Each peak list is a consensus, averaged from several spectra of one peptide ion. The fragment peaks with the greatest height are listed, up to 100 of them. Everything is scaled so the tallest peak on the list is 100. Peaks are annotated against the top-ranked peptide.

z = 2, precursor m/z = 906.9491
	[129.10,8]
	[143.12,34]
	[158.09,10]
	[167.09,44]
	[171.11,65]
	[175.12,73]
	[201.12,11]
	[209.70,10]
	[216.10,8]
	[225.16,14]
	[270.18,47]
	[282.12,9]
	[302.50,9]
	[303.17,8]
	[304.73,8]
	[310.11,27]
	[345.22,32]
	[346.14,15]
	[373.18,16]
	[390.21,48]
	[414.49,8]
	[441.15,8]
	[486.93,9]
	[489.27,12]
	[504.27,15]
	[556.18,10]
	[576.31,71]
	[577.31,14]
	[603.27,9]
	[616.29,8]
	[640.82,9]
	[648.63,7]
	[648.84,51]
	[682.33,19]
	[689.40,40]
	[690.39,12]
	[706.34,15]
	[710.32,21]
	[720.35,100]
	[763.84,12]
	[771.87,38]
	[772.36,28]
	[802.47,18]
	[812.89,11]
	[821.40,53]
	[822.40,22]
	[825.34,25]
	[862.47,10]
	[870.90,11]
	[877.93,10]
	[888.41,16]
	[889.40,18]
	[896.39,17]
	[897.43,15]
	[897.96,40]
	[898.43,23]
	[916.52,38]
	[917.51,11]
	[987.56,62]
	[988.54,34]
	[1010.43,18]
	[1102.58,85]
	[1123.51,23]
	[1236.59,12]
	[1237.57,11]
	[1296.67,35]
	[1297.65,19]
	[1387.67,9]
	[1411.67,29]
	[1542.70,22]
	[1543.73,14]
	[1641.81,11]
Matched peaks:
175.12  y1 +R
303.17  y2 +Q
390.21  y3 +S
489.27  y4 +V
576.31  y5 +S
689.40  y6 +I
802.47  y7 +I
916.52  y8 +N
987.56  y9 +A
1102.58  y10 +D
1543.73  y13 +M[Oxidation]DH[Acetyl]
772.36  y13++
171.11  b2 +AV
270.18  b3 +V
1237.57  b11
158.09  y1-NH3
373.18  y3-NH3
763.84  y13-NH3++
812.89  y14-H2O++
143.12  a2
897.96  parent-H2O++
898.43  parent-NH3++
201.12  internal IS
216.10  internal SQ
577.31  y5 isotope
690.39  y6 isotope
917.51  y8 isotope
988.54  y9 isotope
Best hit: AVVM[Oxidation]DH[Acetyl]DANIISVSQR [very high]
Molecular formula: C75H125N23O27S | Theoretical neutral mass: 1811.8836 Da | Explained intensity: 49% | Protein: Glycerol kinase (glpK, P0A6F3) | Taxon: Escherichia coli | Stretches of unproven order: A1-V2, M4-H6

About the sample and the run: The sample derives from Escherichia coli. Peptide fragmentation: HCD.